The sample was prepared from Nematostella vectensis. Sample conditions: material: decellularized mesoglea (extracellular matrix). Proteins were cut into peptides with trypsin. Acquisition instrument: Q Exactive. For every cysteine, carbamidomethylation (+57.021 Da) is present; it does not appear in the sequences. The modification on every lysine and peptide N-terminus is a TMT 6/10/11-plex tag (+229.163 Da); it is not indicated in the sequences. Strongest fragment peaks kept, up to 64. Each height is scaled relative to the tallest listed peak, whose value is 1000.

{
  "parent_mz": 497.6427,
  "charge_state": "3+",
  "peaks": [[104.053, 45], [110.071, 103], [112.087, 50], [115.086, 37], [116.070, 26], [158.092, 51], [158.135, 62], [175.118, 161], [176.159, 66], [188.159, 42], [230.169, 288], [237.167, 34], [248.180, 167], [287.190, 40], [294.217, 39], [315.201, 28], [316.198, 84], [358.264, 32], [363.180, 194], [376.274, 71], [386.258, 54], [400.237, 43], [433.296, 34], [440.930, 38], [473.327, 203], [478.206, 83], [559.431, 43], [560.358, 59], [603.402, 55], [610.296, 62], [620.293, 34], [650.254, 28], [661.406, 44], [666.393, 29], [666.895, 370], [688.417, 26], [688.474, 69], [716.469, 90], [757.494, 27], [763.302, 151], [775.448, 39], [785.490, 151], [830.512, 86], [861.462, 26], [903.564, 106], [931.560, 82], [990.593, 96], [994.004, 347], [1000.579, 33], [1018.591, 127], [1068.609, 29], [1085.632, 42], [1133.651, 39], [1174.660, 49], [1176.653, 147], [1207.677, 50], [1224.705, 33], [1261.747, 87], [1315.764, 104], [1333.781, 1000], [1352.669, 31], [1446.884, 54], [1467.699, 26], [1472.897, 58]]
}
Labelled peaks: 376.274 -> y1, 473.327 -> y2, 237.167 -> y2^2, 560.358 -> y3, 661.406 -> y4, 775.448 -> y5, 294.217 -> b1^2, 716.469 -> b2, 830.512 -> b3, 931.560 -> b4, 1018.591 -> b5, 358.264 -> y1-18, 1000.579 -> b5-18, 559.431 -> a1, 688.474 -> a2, 903.564 -> a4, 990.593 -> a5, 230.169 -> whole tag
Candidate: KENTSPK
Conf.: 99%
Elemental formula: C57[13C]12H118N13[15N]3O19
Calculated monoisotopic mass: 1489.9073 Da
Precursor mass error: -0.7 ppm
Explained intensity: 26%
Bond coverage: 6 of 6
Protein: RING-type domain-containing protein (NEMVEDRAFT_v1g198272, A7RK42)
Residues: 202-208
Taxon: Nematostella vectensis
Order not fixed by the main ion series: none